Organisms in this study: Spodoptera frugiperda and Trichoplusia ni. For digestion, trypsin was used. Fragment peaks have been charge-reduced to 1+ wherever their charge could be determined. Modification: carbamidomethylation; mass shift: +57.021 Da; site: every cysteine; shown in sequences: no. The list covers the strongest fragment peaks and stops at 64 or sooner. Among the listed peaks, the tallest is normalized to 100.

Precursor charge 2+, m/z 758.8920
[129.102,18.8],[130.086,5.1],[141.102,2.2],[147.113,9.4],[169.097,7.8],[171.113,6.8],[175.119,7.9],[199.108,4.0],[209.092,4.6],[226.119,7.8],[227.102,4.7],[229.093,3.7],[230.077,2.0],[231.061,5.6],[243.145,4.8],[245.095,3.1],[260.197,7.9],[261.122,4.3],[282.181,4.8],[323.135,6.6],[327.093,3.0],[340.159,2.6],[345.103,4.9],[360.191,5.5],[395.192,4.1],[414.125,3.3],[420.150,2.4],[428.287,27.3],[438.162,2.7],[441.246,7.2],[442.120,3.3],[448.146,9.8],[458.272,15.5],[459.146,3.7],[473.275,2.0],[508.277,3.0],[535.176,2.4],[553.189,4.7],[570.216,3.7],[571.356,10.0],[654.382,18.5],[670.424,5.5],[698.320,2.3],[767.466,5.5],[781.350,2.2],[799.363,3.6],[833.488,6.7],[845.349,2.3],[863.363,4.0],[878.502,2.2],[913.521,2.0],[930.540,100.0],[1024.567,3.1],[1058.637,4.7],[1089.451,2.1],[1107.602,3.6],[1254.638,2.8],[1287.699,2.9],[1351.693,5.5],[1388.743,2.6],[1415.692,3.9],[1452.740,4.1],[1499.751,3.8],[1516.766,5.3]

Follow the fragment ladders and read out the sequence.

The precursor has m/z 758.8920 and charge 2+, which gives a neutral mass of 1515.769 Da.

y series, read from the C-terminus, starting from water plus a proton (19.018):
y1 175.119: +156.101 = R
y? 458.272: +283.153 = unidentified residues
y? 571.356: +113.084 = L/I
y? 670.424: +99.068 = V
y? 833.488: +163.064 = Y
y? 930.540: +97.052 = P
y? 1058.637: +128.097 = K
Interval from the last y ion to the full peptide (MH+): 458.14 = unidentified residues

Reading the b ions from the N-terminus, with a proton (1.007) as the start:
b2 231.061: +230.054 = perhaps D + D
b3 345.103: +114.042 = N
b4 459.146: +114.043 = N

That gives <230.054>NNKPYVL<283.153>R; these steps do not settle the rest. Mass does not tell L from I, so L stands for either.

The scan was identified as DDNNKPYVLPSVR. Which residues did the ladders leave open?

230.054 = DD (calculated 230.054)
283.153 = PSV (calculated 283.153)
The peptide's calculated mass is 1515.768 Da.

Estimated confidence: 99%
Interpreted peaks: {"175.119": "y1", "229.093": "NN internal", "230.077": "DN internal", "231.061": "b2", "243.145": "NK internal", "261.122": "PY internal", "327.093": "b3-H2O", "345.103": "b3", "360.191": "PYV internal", "441.246": "y4-NH3", "442.120": "b4-NH3", "458.272": "y4", "459.146": "b4", "473.275": "PYVL internal", "570.216": "b5-NH3", "571.356": "y5", "670.424": "y6", "833.488": "y7", "913.521": "y8-NH3", "930.540": "y8", "1058.637": "y9", "1516.766": "p"}